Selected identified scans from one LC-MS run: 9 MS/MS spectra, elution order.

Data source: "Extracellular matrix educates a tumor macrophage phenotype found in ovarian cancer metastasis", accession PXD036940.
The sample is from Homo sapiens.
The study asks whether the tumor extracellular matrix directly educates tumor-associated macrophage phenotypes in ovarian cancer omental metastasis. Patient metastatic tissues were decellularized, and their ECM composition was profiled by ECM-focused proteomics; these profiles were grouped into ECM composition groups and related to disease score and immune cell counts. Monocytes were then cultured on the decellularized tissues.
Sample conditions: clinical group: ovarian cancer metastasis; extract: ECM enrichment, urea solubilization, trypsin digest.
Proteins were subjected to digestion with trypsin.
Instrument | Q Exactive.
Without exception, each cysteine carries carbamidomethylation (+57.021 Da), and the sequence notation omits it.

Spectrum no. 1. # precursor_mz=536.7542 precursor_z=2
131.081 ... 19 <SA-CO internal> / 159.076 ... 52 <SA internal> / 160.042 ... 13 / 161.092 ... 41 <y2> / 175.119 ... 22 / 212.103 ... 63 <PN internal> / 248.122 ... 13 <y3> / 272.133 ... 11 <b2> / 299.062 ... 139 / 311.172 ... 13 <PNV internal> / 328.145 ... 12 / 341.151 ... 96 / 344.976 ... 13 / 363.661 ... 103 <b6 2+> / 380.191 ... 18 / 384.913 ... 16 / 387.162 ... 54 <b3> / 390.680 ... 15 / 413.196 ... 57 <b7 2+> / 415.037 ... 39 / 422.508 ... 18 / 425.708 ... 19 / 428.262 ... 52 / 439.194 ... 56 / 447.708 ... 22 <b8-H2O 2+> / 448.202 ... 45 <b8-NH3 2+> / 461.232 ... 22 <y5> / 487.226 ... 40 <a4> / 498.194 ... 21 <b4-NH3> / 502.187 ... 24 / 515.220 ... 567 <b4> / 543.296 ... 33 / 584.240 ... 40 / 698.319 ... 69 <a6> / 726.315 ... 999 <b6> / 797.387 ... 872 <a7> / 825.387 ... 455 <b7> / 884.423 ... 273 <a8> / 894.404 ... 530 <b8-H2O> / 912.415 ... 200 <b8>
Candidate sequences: {"DRDQPNVSAA": "high, 99%"}
Calculated mass: 1071.4945 Da
Bonds covered: 7 of 9
Precursor neutral mass: 1071.494 Da
Cleavage: one end was not made by the enzyme

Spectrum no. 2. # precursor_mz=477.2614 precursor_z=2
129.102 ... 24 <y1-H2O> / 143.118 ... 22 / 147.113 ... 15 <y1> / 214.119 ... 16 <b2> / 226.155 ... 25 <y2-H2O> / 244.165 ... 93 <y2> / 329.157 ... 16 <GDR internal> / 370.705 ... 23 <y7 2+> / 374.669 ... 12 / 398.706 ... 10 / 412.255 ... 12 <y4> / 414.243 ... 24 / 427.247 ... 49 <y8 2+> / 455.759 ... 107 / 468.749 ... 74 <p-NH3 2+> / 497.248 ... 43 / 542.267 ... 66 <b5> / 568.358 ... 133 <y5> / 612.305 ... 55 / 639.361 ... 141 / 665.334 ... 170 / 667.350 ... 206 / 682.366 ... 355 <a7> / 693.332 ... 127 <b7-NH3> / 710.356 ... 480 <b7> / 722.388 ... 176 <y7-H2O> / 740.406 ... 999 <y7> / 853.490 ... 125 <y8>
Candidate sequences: {"[Carbamyl]-GLGDRPAPK": "fairly high, 85%"}
Calculated mass: 952.5090 Da
Bonds covered: 6 of 8
Precursor neutral mass: 952.508 Da

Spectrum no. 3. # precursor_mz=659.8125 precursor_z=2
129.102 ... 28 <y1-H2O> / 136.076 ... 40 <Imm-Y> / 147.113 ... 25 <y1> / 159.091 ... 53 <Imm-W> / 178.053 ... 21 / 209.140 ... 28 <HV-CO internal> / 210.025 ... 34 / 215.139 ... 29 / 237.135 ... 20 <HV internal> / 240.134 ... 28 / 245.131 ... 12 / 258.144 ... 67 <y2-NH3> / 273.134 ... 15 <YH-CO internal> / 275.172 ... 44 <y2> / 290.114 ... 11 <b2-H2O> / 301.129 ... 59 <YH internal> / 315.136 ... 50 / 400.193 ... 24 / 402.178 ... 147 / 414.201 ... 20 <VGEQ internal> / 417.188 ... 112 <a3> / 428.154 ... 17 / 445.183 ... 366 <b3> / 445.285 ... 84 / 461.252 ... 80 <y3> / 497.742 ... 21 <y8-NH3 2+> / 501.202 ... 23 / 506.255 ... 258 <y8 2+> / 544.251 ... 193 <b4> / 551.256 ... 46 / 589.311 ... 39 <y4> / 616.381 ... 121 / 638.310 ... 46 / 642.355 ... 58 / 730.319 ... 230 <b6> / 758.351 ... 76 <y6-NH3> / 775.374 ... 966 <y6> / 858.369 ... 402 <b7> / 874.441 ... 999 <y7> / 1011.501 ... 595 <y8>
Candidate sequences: {"[Carbamyl]-TYHVGEQWQK": "fairly high, 90%"}
Calculated mass: 1317.6102 Da
Bonds covered: 7 of 9
Precursor neutral mass: 1317.610 Da

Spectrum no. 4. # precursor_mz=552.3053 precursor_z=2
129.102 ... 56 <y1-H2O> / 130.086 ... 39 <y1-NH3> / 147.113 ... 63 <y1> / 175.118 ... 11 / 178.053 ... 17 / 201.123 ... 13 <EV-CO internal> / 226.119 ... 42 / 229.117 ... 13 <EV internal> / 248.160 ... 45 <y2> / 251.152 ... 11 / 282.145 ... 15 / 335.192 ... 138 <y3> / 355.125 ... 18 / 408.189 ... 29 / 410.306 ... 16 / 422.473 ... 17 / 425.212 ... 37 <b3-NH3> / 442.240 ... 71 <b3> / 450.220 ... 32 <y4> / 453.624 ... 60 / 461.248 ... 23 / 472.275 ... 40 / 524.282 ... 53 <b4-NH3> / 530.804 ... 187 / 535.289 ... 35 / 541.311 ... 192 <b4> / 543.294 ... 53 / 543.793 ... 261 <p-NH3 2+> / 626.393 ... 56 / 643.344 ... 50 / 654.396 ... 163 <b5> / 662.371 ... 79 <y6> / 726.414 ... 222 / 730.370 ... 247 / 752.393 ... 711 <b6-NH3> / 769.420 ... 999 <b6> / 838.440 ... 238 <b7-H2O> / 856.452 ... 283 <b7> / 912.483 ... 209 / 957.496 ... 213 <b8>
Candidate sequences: {"[Carbamyl]-RLEVLDSTK": "fairly high, 85%"}
Calculated mass: 1102.5982 Da
Bonds covered: 6 of 8
Precursor neutral mass: 1102.596 Da

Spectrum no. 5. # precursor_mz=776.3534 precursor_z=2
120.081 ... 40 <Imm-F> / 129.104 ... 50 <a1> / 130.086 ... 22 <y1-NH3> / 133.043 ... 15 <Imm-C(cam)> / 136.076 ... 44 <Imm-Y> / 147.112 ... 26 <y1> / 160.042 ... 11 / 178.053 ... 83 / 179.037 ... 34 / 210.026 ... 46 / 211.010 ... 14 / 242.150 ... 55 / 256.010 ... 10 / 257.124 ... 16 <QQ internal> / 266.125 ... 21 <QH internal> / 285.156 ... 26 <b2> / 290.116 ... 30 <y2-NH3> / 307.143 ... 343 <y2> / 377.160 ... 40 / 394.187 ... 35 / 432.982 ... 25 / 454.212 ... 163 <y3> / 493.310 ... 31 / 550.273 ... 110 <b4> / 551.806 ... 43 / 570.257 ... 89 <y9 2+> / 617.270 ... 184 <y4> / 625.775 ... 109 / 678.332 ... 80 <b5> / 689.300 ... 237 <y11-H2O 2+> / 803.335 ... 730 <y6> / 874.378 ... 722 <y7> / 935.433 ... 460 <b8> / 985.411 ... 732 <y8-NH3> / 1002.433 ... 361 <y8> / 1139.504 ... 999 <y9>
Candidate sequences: {"[Carbamyl]-LQQHQAGEYFCK": "fairly high, 85%"}
Calculated mass: 1550.6936 Da
Bonds covered: 9 of 11
Precursor neutral mass: 1550.692 Da

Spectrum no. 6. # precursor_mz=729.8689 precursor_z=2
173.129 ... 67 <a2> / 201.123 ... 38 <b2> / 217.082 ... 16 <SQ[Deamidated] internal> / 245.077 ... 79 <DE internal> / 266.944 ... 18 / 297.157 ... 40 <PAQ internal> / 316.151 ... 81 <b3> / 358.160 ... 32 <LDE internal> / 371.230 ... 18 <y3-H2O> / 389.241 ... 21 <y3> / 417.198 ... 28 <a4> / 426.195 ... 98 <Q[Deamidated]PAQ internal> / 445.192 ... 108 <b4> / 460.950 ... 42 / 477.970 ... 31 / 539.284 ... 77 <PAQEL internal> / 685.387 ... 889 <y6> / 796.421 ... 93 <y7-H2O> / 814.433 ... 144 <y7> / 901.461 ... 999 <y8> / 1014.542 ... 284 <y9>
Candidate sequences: {"SLDEISQ[Deamidated]PAQELK": "high, 99%"}
Calculated mass: 1457.7250 Da
Bonds covered: 7 of 12
Precursor neutral mass: 1457.723 Da

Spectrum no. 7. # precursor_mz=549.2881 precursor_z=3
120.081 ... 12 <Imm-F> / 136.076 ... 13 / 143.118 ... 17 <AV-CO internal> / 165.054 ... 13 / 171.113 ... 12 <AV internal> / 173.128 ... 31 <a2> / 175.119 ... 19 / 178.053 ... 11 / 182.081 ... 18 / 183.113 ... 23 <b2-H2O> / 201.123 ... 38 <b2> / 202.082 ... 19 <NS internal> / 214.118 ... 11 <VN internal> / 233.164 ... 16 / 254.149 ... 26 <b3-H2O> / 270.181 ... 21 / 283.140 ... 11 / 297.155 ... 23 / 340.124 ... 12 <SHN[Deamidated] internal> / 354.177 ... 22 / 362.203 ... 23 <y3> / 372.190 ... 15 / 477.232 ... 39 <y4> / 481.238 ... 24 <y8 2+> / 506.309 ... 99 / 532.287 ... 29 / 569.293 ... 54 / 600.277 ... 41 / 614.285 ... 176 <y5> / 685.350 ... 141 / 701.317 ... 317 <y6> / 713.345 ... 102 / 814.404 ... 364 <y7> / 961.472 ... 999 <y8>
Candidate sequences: {"LSAVNSIFLSHN[Deamidated]NTK": "fairly high, 95%"}
Calculated mass: 1644.8471 Da
Bonds covered: 7 of 14
Precursor neutral mass: 1644.842 Da

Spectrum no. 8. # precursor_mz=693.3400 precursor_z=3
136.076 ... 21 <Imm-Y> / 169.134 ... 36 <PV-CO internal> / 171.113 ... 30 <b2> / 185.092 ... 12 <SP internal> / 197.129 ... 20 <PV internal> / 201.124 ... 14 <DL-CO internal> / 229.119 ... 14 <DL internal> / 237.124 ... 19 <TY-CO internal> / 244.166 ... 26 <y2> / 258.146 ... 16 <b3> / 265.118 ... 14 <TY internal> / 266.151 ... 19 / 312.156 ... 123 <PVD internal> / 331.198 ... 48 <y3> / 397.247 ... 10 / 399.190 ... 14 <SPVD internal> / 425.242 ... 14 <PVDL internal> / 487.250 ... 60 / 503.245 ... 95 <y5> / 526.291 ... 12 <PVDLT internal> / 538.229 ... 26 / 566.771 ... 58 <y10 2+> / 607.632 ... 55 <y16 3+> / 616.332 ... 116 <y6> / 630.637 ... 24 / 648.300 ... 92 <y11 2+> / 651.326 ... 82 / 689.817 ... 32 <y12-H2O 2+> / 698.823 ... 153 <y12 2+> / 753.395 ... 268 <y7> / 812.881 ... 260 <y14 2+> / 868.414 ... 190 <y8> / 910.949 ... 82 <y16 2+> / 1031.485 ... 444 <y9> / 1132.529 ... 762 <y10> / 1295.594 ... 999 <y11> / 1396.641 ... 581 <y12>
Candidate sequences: {"IGSPVDLTYTYDHLGDSPK": "high, 99%"}
Calculated mass: 2077.0004 Da
Bonds covered: 13 of 18
Precursor neutral mass: 2076.998 Da
Cleavage: one end was not made by the enzyme

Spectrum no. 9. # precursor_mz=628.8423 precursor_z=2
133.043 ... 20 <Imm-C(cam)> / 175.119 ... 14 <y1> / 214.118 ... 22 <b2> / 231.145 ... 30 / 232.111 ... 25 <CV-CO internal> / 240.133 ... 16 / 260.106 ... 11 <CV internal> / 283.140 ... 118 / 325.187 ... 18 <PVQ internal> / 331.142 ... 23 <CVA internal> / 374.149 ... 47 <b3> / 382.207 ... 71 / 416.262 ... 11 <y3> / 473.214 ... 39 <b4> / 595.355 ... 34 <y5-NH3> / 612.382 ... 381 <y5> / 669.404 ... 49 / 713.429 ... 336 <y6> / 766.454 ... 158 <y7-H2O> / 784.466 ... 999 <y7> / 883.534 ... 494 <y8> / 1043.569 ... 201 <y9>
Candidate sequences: {"[Carbamyl]-GLCVATPVQLR": "fairly high, 85%"}
Calculated mass: 1255.6707 Da
Bonds covered: 7 of 10
Precursor neutral mass: 1255.670 Da